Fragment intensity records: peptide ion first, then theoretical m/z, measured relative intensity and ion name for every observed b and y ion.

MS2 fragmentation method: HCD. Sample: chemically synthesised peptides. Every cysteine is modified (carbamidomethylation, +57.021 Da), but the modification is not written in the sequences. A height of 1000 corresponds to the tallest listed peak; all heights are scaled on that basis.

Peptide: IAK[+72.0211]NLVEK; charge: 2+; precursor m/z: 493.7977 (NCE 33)
Peak: 147.113 / 251 (y1); Peak: 185.128 / 237 (b2); Peak: 276.155 / 220 (y2); Peak: 356.224 / 23 (b6(2+)); Peak: 375.224 / 188 (y3); Peak: 385.245 / 135 (b3)
Peak: 401.737 / 80 (y6(2+)); Peak: 437.256 / 121 (y7(2+)); Peak: 488.308 / 197 (y4); Peak: 499.287 / 228 (b4); Peak: 602.351 / 379 (y5); Peak: 612.372 / 63 (b5)
Peak: 802.467 / 723 (y6); Peak: 873.504 / 1000 (y7)

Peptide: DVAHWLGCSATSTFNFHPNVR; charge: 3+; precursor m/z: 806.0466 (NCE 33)
Peak: 175.119 / 176 (y1); Peak: 212.103 / 45 (b4(2+)); Peak: 215.103 / 77 (b2); Peak: 274.187 / 31 (y2); Peak: 286.140 / 33 (b3); Peak: 311.675 / 53 (y5(2+))
Peak: 385.209 / 35 (y6(2+)); Peak: 388.230 / 37 (y3); Peak: 390.195 / 39 (b7(2+)); Peak: 423.199 / 282 (b4); Peak: 485.283 / 1000 (y4); Peak: 515.765 / 54 (y8(2+))
Peak: 599.769 / 36 (b11(2+)); Peak: 609.278 / 178 (b5); Peak: 609.804 / 46 (y10(2+)); Peak: 622.342 / 299 (y5); Peak: 722.362 / 127 (b6); Peak: 769.410 / 193 (y6)
Peak: 779.383 / 74 (b7); Peak: 847.889 / 46 (y15(2+)); Peak: 883.453 / 240 (y7); Peak: 939.414 / 43 (b8); Peak: 1030.522 / 154 (y8); Peak: 1097.483 / 49 (b10)
Peak: 1131.569 / 80 (y9); Peak: 1218.601 / 140 (y10); Peak: 1319.649 / 77 (y11); Peak: 1390.686 / 53 (y12)

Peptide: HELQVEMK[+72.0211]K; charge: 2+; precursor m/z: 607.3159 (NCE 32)
Peak: 147.113 / 119 (y1); Peak: 254.629 / 2 (b4(2+)); Peak: 267.109 / 252 (b2); Peak: 304.164 / 2 (b5(2+)); Peak: 347.229 / 104 (y2); Peak: 368.685 / 2 (b6(2+))
Peak: 380.193 / 44 (b3); Peak: 434.205 / 1 (b7(2+)); Peak: 474.265 / 2 (y7(2+)); Peak: 478.269 / 61 (y3); Peak: 508.251 / 55 (b4); Peak: 607.312 / 1000 (y4)
Peak: 607.320 / 1000 (b5); Peak: 706.380 / 32 (y5); Peak: 736.362 / 66 (b6); Peak: 834.439 / 36 (y6); Peak: 867.403 / 55 (b7); Peak: 947.523 / 172 (y7)
Peak: 1067.519 / 18 (b8); Peak: 1076.566 / 76 (y8)

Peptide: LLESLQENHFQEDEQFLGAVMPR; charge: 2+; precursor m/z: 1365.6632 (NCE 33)
Peak: 175.119 / 416 (y1); Peak: 227.175 / 356 (b2); Peak: 272.172 / 633 (y2); Peak: 356.218 / 172 (b3); Peak: 403.212 / 500 (y3); Peak: 443.250 / 219 (b4)
Peak: 502.281 / 222 (y4); Peak: 556.334 / 108 (b5); Peak: 573.318 / 164 (y5); Peak: 630.339 / 860 (y6); Peak: 743.423 / 351 (y7); Peak: 890.492 / 359 (y8)
Peak: 902.428 / 166 (y15(2+)); Peak: 927.478 / 88 (b8); Peak: 1018.550 / 357 (y9); Peak: 1064.537 / 366 (b9); Peak: 1079.508 / 205 (b18(2+)); Peak: 1088.000 / 109 (y18(2+))
Peak: 1147.593 / 904 (y10); Peak: 1188.058 / 161 (y20(2+)); Peak: 1211.605 / 232 (b10); Peak: 1262.620 / 619 (y11); Peak: 1339.664 / 129 (b11); Peak: 1391.662 / 509 (y12)
Peak: 1519.721 / 850 (y13); Peak: 1583.734 / 145 (b13); Peak: 1666.789 / 1000 (y14); Peak: 1803.848 / 385 (y15); Peak: 1917.891 / 243 (y16)

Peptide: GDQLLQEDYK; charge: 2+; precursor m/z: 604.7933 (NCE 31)
Peak: 147.113 / 1000 (y1); Peak: 173.056 / 395 (b2); Peak: 301.114 / 590 (b3); Peak: 310.176 / 421 (y2); Peak: 341.656 / 60 (y5(2+)); Peak: 398.198 / 54 (y6(2+))
Peak: 414.198 / 189 (b4); Peak: 518.769 / 53 (y8(2+)); Peak: 527.282 / 170 (b5); Peak: 554.246 / 259 (y4); Peak: 655.341 / 102 (b6); Peak: 682.304 / 309 (y5)
Peak: 784.384 / 42 (b7); Peak: 795.388 / 813 (y6); Peak: 899.411 / 7 (b8); Peak: 908.472 / 415 (y7); Peak: 1036.531 / 53 (y8)

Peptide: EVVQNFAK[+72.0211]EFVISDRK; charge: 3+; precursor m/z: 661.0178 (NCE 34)
Peak: 147.113 / 902 (y1); Peak: 229.118 / 666 (b2); Peak: 303.214 / 340 (y2); Peak: 418.241 / 155 (y3); Peak: 505.273 / 759 (y4); Peak: 618.357 / 1000 (y5)
Peak: 632.848 / 211 (y10(2+)); Peak: 706.383 / 276 (y11(2+)); Peak: 717.425 / 503 (y6); Peak: 763.404 / 558 (y12(2+)); Peak: 864.494 / 683 (y7); Peak: 993.536 / 905 (y8)
Peak: 1193.652 / 579 (y9); Peak: 1264.690 / 357 (y10); Peak: 1411.758 / 183 (y11); Peak: 1525.801 / 131 (y12)

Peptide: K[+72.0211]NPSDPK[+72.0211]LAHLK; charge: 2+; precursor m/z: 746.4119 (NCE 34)
Peak: 147.113 / 55 (y1); Peak: 260.197 / 59 (y2); Peak: 315.166 / 629 (b2); Peak: 397.256 / 136 (y3); Peak: 412.219 / 15 (b3); Peak: 439.777 / 91 (y7(2+))
Peak: 468.293 / 159 (y4); Peak: 581.377 / 69 (y5); Peak: 589.332 / 253 (y10(2+)); Peak: 614.278 / 45 (b5); Peak: 781.493 / 23 (y6); Peak: 878.546 / 893 (y7)
Peak: 993.573 / 162 (y8); Peak: 1080.605 / 146 (y9); Peak: 1177.658 / 1000 (y10); Peak: 1291.700 / 67 (y11)

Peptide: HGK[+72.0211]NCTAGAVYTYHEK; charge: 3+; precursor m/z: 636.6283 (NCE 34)
Peak: 147.113 / 361 (y1); Peak: 195.088 / 60 (b2); Peak: 255.127 / 222 (b4(2+)); Peak: 276.155 / 64 (y2); Peak: 395.204 / 153 (b3); Peak: 413.214 / 457 (y3)
Peak: 420.698 / 117 (y6(2+)); Peak: 449.695 / 84 (b8(2+)); Peak: 470.232 / 39 (y7(2+)); Peak: 509.247 / 646 (b4); Peak: 534.748 / 91 (b10(2+)); Peak: 576.278 / 281 (y4)
Peak: 677.325 / 542 (y5); Peak: 770.325 / 22 (b6); Peak: 840.389 / 1000 (y6); Peak: 939.457 / 363 (y7); Peak: 1010.494 / 123 (y8); Peak: 1067.516 / 540 (y9)
Peak: 1138.553 / 216 (y10); Peak: 1239.600 / 28 (y11)